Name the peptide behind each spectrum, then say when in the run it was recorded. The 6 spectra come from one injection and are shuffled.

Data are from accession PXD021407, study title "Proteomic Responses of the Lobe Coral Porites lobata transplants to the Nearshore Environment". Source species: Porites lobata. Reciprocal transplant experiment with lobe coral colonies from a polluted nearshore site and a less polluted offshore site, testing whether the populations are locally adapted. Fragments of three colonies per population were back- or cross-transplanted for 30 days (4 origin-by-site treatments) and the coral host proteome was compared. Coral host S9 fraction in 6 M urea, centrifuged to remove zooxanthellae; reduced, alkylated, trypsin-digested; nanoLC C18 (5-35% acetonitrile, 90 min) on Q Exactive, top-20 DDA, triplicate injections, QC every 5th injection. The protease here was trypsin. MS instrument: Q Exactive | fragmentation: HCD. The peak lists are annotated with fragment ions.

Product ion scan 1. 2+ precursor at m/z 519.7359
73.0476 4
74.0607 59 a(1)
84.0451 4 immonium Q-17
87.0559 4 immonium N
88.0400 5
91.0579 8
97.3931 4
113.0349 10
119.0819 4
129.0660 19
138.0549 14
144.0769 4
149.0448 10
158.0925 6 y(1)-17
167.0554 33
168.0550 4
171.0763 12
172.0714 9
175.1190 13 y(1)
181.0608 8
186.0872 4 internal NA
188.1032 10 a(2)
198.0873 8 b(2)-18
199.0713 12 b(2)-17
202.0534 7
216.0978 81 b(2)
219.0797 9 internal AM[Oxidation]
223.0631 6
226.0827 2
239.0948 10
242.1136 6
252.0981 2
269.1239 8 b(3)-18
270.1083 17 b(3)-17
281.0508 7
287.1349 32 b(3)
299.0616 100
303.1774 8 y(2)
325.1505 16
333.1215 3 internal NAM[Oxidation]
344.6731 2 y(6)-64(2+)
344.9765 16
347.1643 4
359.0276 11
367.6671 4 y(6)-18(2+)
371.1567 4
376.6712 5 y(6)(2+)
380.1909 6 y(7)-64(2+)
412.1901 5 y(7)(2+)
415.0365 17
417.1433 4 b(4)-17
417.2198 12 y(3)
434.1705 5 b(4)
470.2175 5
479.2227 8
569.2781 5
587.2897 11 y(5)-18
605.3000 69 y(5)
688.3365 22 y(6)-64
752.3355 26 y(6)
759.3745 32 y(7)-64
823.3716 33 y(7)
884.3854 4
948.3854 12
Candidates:
#1 TNAM[Oxidation]STNQR [confident]
Eluted at 9.7 min

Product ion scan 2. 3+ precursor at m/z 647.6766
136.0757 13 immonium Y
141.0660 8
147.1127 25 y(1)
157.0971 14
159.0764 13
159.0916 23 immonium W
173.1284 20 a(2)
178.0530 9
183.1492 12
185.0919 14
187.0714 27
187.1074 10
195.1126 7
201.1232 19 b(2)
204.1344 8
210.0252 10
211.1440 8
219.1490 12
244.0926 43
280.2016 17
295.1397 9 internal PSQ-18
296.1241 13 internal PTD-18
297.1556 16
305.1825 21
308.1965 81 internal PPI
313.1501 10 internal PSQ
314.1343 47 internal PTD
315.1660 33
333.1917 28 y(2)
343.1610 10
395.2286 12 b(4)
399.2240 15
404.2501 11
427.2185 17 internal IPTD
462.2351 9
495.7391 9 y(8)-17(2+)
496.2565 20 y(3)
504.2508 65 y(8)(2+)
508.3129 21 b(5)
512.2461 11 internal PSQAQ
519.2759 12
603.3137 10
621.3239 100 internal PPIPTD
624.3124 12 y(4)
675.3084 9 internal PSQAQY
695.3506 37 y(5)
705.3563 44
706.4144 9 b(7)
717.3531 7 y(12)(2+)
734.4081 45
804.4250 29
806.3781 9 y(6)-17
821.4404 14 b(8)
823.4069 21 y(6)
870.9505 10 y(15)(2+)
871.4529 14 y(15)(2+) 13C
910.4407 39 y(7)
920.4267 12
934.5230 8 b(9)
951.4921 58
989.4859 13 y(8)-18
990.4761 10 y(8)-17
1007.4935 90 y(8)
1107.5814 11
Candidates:
#1 LSPPIPTDLPSQAQYWK [confident]
Eluted at 69.6 min

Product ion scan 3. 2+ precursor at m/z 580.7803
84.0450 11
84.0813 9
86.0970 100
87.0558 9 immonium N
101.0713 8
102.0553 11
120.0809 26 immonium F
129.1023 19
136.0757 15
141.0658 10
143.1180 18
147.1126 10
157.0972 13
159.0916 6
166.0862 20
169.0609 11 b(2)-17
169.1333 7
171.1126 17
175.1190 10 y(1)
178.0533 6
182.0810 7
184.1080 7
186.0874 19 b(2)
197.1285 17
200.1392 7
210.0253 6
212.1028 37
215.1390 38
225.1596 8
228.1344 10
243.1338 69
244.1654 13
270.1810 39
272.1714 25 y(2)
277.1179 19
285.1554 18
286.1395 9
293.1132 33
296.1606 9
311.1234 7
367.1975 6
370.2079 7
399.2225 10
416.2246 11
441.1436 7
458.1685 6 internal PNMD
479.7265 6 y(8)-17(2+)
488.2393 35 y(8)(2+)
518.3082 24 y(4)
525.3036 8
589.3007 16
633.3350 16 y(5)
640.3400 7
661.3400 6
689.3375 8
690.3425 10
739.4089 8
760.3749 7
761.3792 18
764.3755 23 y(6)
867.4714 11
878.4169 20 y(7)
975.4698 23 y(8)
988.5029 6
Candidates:
#1 ANPNMDFVPR [confident]
Eluted at 49.2 min

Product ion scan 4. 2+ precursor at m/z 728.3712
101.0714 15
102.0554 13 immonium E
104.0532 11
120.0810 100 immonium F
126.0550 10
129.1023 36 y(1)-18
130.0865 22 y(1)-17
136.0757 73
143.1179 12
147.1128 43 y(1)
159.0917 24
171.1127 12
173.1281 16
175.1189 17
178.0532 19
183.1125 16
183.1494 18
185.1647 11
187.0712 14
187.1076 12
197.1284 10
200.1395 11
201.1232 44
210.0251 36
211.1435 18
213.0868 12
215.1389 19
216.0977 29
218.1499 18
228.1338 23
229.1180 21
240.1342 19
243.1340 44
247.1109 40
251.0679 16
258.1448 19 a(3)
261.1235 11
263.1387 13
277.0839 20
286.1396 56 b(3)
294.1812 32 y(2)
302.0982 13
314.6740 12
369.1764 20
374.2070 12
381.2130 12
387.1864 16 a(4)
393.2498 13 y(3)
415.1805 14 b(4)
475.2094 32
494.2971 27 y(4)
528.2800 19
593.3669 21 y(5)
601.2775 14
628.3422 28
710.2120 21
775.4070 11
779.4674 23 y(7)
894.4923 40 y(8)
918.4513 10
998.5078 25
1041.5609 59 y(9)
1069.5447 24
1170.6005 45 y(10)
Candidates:
#1 GDLEFDSVVTVFK [confident]
Eluted at 91.5 min

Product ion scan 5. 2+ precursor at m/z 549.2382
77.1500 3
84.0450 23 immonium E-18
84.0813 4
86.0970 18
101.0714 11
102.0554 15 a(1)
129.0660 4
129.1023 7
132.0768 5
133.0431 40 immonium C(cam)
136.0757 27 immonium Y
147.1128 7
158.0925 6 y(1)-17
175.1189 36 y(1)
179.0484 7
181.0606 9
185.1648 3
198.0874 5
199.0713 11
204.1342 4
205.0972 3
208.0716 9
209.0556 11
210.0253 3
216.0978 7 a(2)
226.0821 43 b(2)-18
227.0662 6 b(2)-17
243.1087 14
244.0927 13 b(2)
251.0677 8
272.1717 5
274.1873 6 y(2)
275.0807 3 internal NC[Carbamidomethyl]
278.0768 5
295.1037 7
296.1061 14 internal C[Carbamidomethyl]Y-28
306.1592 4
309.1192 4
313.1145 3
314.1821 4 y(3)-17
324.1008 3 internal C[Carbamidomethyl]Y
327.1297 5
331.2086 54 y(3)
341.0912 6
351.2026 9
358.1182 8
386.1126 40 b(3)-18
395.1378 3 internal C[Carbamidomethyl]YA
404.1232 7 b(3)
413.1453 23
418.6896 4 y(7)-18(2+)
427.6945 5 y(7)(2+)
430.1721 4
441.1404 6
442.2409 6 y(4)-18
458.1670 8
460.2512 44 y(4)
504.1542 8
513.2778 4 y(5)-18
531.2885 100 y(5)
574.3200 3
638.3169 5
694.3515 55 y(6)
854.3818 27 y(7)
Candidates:
#1 ENC[Carbamidomethyl]YAEGVR [confident]
Eluted at 27.4 min

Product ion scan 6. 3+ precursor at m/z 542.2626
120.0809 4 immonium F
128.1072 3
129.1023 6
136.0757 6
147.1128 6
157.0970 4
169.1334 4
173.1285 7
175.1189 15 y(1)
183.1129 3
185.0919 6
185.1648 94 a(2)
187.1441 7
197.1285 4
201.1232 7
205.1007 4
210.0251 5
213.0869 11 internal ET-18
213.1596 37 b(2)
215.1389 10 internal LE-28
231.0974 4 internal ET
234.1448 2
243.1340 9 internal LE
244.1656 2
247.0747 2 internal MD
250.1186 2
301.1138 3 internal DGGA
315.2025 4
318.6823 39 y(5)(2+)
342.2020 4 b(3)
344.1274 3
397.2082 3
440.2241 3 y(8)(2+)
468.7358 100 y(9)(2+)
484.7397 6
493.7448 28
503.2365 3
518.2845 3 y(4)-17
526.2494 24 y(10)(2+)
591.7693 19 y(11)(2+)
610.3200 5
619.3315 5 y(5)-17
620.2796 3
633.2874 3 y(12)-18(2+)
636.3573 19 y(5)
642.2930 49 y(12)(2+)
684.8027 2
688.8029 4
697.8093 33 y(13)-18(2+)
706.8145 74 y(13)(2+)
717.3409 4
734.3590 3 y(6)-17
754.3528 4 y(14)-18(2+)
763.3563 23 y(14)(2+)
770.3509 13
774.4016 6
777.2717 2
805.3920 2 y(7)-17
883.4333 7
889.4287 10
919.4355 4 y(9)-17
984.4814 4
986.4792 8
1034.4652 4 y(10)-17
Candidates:
#1 VLETMDGGADTGFRR [confident]
Eluted at 42.0 min